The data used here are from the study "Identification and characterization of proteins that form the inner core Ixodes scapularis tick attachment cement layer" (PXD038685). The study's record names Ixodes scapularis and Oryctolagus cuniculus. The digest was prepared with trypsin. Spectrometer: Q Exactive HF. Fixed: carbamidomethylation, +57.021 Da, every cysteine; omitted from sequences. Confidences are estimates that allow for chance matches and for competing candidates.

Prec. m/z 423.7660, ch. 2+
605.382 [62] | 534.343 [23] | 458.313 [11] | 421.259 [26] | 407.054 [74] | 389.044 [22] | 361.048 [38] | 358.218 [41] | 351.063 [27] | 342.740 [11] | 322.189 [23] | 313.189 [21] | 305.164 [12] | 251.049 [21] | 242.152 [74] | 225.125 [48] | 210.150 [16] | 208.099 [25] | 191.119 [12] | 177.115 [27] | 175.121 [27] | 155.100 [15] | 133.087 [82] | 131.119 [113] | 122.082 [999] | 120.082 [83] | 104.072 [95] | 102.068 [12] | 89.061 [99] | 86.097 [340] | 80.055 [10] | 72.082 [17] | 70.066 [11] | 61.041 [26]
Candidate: LQALVFR
How sure: firm, 99%
Lower-ranked matches: n/a
Modifications: none; Molecular formula: C40H67N11O9; Theoretical neutral mass: 845.5123 Da; Mass error: +6.0 ppm; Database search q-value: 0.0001; Precursor neutral mass: 845.517 Da; Order taken from the database: L1-Q2
Ion assignments:
175.121	y1
322.189	y2
421.259	y3
534.343	y4
605.382	y5
242.152	b2
313.189	b3
305.164	y2-NH3
225.125	b2-NH3
72.082	immonium V
86.097	immonium L/I
120.082	immonium F